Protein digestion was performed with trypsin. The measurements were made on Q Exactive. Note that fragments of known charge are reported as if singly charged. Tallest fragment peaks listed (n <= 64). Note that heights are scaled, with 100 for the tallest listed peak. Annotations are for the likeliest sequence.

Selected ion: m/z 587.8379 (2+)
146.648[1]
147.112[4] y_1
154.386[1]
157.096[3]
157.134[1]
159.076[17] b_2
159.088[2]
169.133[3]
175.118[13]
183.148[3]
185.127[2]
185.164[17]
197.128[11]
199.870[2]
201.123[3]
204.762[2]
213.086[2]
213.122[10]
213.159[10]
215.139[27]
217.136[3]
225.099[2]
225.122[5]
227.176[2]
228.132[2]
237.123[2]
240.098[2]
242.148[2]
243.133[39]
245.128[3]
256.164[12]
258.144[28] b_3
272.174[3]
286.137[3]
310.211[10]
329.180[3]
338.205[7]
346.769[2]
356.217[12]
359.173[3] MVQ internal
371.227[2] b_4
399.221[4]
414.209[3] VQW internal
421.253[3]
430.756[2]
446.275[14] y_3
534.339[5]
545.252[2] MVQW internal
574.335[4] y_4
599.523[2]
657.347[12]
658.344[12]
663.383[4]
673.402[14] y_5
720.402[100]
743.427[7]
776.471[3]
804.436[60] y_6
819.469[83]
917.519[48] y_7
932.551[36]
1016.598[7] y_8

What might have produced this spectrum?
SAVLMVQWLK
Confidence: 99%

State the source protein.
WD repeat-containing protein 43 (WDR43, Q15061), residues 519 to 528.